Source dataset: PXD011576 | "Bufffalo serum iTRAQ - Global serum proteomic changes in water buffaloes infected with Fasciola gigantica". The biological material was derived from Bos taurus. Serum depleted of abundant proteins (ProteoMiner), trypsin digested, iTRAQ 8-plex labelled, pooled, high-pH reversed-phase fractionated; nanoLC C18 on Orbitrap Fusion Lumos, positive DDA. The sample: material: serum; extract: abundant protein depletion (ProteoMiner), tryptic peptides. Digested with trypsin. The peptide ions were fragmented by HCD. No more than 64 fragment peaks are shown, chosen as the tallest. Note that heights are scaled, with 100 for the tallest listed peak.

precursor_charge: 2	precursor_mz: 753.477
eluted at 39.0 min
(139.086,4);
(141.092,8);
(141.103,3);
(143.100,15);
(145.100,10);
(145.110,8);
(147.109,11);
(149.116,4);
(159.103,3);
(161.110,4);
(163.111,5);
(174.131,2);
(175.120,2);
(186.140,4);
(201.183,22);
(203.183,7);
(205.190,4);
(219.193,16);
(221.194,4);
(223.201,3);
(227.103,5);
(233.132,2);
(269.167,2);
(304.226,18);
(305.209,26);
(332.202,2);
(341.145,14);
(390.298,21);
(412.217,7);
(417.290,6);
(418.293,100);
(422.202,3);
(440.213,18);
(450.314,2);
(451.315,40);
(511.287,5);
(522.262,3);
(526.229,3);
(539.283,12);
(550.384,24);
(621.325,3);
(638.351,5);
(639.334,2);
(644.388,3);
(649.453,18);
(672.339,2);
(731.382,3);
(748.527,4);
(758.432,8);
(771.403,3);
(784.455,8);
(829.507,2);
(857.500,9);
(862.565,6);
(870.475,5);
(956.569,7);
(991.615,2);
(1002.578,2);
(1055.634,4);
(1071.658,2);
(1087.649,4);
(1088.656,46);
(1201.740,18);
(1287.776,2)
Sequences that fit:
- (itraq8)-LPENVVVK(itraq8) (confidence 99%)
Elemental formula: C55[13C]14H120N16[15N]2O18
Calculated mass: 1504.9438 Da
Interpreted peaks: 451.315 = y1+ | 550.384 = y2+ | 649.453 = y3+ | 748.527 = y4+ | 862.565 = y5+ | 991.615 = y6+ | 1088.656 = y7+ | 418.293 = b1+ | 644.388 = b3+ | 758.432 = b4+ | 857.500 = b5+ | 956.569 = b6+ | 1055.634 = b7+ | 390.298 = a1+ | 829.507 = a5+ | 227.103 = int. PE | 341.145 = int. PEN | 440.213 = int. PENV | 539.283 = int. PENVV | 638.351 = int. PENVVV | 305.209 = cleaved tag